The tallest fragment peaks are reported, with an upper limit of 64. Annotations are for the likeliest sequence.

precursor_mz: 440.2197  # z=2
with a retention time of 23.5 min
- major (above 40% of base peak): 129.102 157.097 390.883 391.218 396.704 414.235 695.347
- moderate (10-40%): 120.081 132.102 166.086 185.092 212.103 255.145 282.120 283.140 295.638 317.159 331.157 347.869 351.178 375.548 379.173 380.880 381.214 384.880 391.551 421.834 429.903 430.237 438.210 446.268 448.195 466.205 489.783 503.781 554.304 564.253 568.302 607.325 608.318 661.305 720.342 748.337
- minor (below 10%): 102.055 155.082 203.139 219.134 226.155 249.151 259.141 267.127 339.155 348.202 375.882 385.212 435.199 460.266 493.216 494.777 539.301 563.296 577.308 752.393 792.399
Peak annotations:
y1: 132.102
y2: 219.134
y7: 695.347
y8: 792.399
y8++: 396.704
b2: 185.092
b4: 379.173
b5: 493.216
b6: 564.253
b7: 661.305
b7++: 331.157
b8: 748.337
a2: 157.097
a4: 351.178
a8: 720.342
NAP internal: 283.140
Best candidate: SPGHNAPSL, confident
Modifications: none
Monoisotopic mass: 878.4246 Da
Matched intensity: 34%
Bond coverage: 7 of 8
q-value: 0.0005
Order taken from the database: G3-H4

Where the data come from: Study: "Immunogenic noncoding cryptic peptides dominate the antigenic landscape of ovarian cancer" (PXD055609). The sample originates from Homo sapiens. Tumor tissue or ascites cells lysed in detergent buffer, precleared on Protein A-Sepharose, HLA class I-peptide complexes immunoaffinity-enriched, peptides eluted with 1% TFA and C18 stage-tip purified; LC-MS/MS on Orbitrap Eclipse, searched against RNA-seq-derived noncoding database. Sample conditions: clinical group: metastatic ovarian cancer; extract: HLA class I immunopeptidome. No protease was added before measurement. Fragment spectra were generated by HCD and measured on Orbitrap Eclipse.